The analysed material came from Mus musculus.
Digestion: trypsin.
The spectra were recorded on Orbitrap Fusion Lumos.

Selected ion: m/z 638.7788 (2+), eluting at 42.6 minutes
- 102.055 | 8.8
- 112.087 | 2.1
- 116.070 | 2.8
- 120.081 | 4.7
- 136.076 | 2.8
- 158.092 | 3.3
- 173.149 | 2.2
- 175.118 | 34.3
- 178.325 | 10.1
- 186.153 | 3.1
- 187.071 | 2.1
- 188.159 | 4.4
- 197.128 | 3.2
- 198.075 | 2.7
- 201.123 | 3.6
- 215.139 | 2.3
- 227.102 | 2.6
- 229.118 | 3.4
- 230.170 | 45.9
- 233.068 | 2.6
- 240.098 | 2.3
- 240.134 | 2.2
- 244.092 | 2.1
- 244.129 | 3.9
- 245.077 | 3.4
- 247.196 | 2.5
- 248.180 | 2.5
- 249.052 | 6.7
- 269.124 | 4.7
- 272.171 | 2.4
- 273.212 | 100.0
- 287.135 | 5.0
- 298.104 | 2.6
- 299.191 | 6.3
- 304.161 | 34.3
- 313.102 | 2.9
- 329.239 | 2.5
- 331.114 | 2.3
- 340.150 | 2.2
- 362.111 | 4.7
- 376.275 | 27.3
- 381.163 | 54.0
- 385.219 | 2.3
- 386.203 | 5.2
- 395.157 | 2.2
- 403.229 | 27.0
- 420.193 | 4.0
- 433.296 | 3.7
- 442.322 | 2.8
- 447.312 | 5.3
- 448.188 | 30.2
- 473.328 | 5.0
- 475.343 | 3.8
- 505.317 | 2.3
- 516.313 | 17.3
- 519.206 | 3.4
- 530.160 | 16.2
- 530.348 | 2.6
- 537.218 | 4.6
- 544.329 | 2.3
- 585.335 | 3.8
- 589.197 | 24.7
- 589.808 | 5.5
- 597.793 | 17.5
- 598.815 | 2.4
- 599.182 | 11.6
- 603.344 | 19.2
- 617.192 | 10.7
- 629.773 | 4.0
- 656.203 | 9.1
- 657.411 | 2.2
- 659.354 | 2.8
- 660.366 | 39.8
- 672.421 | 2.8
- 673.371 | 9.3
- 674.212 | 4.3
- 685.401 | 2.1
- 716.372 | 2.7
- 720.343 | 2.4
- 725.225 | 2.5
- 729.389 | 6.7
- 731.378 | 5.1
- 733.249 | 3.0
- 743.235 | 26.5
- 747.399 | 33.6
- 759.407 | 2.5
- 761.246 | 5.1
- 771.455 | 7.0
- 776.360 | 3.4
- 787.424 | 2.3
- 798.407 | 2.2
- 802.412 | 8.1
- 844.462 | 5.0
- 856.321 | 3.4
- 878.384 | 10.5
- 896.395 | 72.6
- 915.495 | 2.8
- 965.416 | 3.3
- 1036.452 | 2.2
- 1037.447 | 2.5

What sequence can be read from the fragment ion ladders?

The neutral mass is 1275.543 Da for the 2+ precursor at m/z 638.7788.

y-ion series, C-terminus onward, starting at 19.018 (water plus a proton):
y1 175.118: +156.100 = R
y2 304.161: +129.043 = E
y3 403.229: +99.068 = V
y4 516.313: +113.084 = L/I
y5 603.344: +87.031 = S
y6 660.366: +57.022 = G
y7 747.399: +87.033 = S
y8 896.395: +148.996 = C(+45.99)
Gap from the last y ion to MH+: 380.16 = C(+47.98) with the terminal +229.16

b series, read from the N-terminus, beginning at a proton (1.007):
b1 381.163: +380.156 = C(+47.98) with the terminal +229.16
b2 530.160: +148.997 = C(+45.99)
b3 617.192: +87.032 = S
b4 674.212: +57.020 = G
b5 761.246: +87.034 = S

Peptide: (tmt)-C(triox)C(mmts)SGSLVER | calculated mass: 1275.546 Da. Telling L from I takes more than these masses.

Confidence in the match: 0.90
Annotation: 175.12: y1 | 304.16: y2 | 403.23: y3 | 516.31: y4 | 603.34: y5 | 660.37: y6 | 747.40: y7 | 896.40: y8 | 381.16: b1 | 530.16: b2 | 617.19: b3 | 674.21: b4 | 761.25: b5 | 158.09: y1-NH3 | 287.14: y2-NH3 | 385.22: y3-H2O | 386.20: y3-NH3 | 585.34: y5-H2O | 729.39: y7-H2O | 878.38: y8-H2O | 599.18: b3-H2O | 656.20: b4-H2O | 743.24: b5-H2O | 856.32: b6-H2O | 589.20: a3 | 733.25: a5 | 629.77: precursor-H2O++ | 201.12: int(SL) | 229.12: int(VE) | 102.06: imm(E) | 112.09: imm(R-NH3) | 230.17: whole tag